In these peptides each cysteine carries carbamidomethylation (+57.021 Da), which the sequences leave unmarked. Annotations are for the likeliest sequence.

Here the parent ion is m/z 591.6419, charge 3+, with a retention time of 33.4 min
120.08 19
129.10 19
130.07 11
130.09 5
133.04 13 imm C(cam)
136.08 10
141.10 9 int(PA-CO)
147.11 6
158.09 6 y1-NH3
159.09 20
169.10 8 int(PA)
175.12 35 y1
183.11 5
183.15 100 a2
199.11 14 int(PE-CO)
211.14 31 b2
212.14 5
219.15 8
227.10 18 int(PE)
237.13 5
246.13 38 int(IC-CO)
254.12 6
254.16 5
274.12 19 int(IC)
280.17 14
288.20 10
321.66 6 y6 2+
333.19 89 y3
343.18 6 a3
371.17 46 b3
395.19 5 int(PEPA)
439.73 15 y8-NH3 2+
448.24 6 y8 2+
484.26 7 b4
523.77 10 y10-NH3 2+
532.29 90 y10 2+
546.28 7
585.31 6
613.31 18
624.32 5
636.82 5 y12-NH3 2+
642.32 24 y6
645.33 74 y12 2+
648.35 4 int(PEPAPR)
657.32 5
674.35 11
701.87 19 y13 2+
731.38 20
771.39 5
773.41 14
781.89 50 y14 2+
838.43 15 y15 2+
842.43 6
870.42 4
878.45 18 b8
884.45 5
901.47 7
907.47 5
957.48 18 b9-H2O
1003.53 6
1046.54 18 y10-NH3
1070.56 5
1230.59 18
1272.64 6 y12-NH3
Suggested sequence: PICLPEPAPRPPDGTR (confidence 0.99)
Modified residues: only the fixed ones | Molecular formula: C77H125N23O23S | Theoretical neutral mass: 1771.9039 Da | Share of listed intensity explained: 74%

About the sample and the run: The sample: run type: standard. The method of fragmentation was HCD. Origin: chemical peptide synthesis.